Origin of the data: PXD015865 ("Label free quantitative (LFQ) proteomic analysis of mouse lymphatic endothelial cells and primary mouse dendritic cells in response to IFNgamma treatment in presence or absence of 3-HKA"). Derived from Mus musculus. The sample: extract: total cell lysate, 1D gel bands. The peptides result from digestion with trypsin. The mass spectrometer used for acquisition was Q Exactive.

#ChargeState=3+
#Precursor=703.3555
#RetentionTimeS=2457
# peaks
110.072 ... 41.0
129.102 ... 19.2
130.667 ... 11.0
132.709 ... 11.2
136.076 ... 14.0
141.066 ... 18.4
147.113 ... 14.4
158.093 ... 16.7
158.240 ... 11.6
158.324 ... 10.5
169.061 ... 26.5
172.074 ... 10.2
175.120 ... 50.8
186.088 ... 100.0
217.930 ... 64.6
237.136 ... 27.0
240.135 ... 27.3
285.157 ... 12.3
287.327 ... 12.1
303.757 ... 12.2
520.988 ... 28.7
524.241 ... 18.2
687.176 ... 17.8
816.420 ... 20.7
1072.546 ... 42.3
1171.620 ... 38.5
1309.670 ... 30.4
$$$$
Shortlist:
  ANVESAEVHVQQANQQLSR (high)
PTMs: none; Cleavages seen: 6 of 18; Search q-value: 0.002; Precursor neutral mass: 2107.045 Da; Specificity: one end was not made by the enzyme; Residues whose order the peaks leave open: A1-N2, E4-H9, A13-S18
Ion assignments: {"186.088": "b(2)", "175.120": "y(1)", "1072.546": "y(9)", "110.072": "imm H", "1171.620": "y(10)", "237.136": "int(VH)", "169.061": "b(2)-17", "816.420": "y(7)", "158.093": "a(2)", "285.157": "b(3)"}